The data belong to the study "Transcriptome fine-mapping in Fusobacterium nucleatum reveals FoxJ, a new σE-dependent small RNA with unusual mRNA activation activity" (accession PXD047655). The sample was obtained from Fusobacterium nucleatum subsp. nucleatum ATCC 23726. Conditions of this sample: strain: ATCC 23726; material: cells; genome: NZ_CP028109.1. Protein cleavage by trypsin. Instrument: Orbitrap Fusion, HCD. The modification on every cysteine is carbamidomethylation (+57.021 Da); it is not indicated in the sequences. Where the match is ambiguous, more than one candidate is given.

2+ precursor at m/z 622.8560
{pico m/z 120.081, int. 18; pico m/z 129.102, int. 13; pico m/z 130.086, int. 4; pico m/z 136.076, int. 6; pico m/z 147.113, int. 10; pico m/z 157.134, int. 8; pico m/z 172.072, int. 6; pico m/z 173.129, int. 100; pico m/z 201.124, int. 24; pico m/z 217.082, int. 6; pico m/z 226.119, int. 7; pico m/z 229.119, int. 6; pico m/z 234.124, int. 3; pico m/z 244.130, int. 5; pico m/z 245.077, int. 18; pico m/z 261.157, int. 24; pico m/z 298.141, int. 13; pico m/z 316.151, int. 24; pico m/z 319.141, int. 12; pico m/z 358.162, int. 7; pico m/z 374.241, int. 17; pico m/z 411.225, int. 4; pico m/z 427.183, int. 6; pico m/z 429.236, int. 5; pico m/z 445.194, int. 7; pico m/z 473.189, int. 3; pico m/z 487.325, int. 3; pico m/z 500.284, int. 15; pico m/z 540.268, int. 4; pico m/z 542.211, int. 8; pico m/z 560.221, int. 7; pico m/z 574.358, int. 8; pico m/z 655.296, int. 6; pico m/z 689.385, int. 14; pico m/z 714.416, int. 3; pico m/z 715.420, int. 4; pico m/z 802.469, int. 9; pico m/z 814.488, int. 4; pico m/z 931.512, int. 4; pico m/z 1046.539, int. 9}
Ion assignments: 147.113 -> y1+; 500.284 -> y5+; 714.416 -> y7+; 172.072 -> b2+; 319.141 -> b3+; 129.102 -> y1-H2O+; 130.086 -> y1-NH3+; 201.124 -> y2-NH3+; 120.081 -> F immonium
Ranked matches: {"NGFLVTLPQGAK": "very likely, 90%"}
Mods: none | Precursor mass error: +4.0 ppm | Intensity explained: 23% | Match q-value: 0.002 | Protein: Porphobilinogen deaminase (hemC, D5RAQ3) | Residues: 113-124 | Organism: Fusobacterium nucleatum | Neutral mass: 1243.697 Da
Another precursor seems to contribute: SLDEIDSIINK, 2+, precursor 623.83. Ions: 261.157 -> y2+; 316.151 -> b3+; 374.241 -> y3+; 445.194 -> b4+; 487.325 -> y4+; 574.358 -> y5+; 689.385 -> y6+; 802.469 -> y7+; 931.512 -> y8+; 1046.539 -> y9+